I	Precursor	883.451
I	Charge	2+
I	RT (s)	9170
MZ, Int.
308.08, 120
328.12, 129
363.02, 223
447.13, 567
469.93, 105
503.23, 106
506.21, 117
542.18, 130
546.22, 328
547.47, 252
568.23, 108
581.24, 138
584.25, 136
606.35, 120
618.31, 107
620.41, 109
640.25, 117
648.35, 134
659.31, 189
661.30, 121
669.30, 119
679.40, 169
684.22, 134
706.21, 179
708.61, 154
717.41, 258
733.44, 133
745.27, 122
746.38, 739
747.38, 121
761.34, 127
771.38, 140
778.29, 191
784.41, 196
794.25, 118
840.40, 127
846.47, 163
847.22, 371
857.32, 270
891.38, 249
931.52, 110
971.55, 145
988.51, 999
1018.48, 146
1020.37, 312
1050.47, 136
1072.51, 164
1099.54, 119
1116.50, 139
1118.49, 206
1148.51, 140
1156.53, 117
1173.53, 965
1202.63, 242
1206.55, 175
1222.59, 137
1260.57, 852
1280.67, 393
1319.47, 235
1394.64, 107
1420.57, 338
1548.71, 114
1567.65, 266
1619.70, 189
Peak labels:
b3-H2O	328.12
y4	447.13
b4	506.21
y5	546.22
y6	659.31
y7	746.38
y7 isotope	747.38
b7-NH3	761.34
b7	778.29
y14++	784.41
b8	891.38
y9	988.51
b9	1020.37
y10-NH3	1099.54
y10	1116.50
y11-NH3	1156.53
y11	1173.53
y12	1260.57
b12	1319.47
y13	1420.57
b14	1548.71
y14	1567.65
b15	1619.70
Best candidate: VVFC(cam)SGQIESIVNDAK
Reliability: 99%
Other candidates: none
Mods: carbamidomethylation on C4; Explained intensity: 54%; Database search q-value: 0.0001; Observed mass: 1764.887 Da; Order not fixed by the main ion series: N13-D14

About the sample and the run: Sampled organism(s): Leishmania donovani. Sample details: strain: HU3; material: promastigote cells; time: mid-logarithmic growth phase; medium: RPMI with 10% fetal bovine serum and hemin. The proteins underwent trypsin digestion. Mass spectrometer used: LTQ Orbitrap Velos. Fragment tolerance: 0.5 m/z.